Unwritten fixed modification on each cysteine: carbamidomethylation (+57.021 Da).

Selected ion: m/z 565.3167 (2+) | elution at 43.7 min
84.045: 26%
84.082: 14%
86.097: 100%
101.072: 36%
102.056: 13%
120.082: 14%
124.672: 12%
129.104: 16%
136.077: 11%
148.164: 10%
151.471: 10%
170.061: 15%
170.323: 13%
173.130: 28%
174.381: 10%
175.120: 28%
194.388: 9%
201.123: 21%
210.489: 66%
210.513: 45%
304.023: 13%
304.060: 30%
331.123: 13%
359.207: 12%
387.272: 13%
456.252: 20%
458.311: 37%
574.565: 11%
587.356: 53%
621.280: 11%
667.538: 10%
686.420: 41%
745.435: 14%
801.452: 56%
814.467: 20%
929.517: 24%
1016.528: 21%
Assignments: y1+ at 175.120, y3+ at 387.272, y4+ at 458.311, y5+ at 587.356, y6+ at 686.420, y7+ at 801.452, y8+ at 929.517, y9+ at 1016.528, b2+ at 201.123, y8-H2O++ at 456.252, a2+ at 173.130, E-H2O immonium at 84.045, L/I immonium at 86.097, Q immonium at 101.072, E immonium at 102.056
Call: LSQDVEAVLR
Confidence in the match: 0.99
Formula: C48H84N14O17; Calculated monoisotopic mass: 1128.6139 Da; Precursor mass error: +4.4 ppm; Explained intensity: 58%; Bond coverage: 8 of 9; Source protein: FUSE-binding protein 2 / KH-type splicing regulatory protein (FUBP2, A0A125YI48); Protein positions: 139-148; Residues the ladder does not order: V8-L9

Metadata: Organism(s): Toxoplasma gondii. Digest: trypsin. The instrument in this experiment was Q Exactive HF.